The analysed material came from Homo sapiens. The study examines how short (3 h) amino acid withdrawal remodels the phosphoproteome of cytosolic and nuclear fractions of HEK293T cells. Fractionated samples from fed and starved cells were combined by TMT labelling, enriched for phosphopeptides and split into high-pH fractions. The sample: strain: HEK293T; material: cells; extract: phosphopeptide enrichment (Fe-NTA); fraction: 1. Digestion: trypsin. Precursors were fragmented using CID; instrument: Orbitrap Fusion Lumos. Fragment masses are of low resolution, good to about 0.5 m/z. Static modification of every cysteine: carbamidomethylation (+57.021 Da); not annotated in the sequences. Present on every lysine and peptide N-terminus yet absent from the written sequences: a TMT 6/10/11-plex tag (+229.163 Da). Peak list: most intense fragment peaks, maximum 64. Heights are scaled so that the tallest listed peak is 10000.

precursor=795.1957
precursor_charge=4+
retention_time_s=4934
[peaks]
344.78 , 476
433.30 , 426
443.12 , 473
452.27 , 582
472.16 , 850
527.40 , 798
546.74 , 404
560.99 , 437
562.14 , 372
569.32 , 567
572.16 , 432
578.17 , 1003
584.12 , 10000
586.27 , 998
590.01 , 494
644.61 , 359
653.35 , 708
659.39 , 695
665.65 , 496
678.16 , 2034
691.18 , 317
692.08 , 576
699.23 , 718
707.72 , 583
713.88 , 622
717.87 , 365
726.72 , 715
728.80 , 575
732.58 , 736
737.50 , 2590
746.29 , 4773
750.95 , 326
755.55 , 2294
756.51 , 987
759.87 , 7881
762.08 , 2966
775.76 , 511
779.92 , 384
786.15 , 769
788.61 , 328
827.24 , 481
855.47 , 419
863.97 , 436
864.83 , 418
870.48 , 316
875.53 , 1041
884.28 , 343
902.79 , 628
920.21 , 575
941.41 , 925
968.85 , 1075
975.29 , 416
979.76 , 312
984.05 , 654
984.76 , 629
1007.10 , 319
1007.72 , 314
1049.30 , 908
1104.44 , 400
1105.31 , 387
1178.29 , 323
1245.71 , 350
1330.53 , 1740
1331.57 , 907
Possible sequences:
  TKPIVKPQTS(+79.97)PEYGQGINPISR [90%]
  TKPIVKPQT(+79.97)SPEYGQGINPISR [5%]
Same sequence; the site is what is uncertain.
Mods: phosphorylation on S10 | Calculated mass: 3176.7567 Da | Precursor error: -1.0 ppm | Cleavages seen: 8 of 21 | Protein's organism: Homo sapiens | Precursor neutral mass: 3176.754 Da
Interpreted peaks for the leading candidate:
m/z 472.16: y4
m/z 584.12: b10-H3PO4 3+
m/z 586.27: y5
m/z 665.65: y12 2+
m/z 678.16: b6 2+
m/z 699.23: y6
m/z 746.29: b13 3+
m/z 750.95: y14-H3PO4 2+
m/z 875.53: b10-H3PO4 2+
m/z 941.41: y9
m/z 1104.44: y10
m/z 1245.71: y20 2+
m/z 1330.53: y12
m/z 1331.57: y12 13C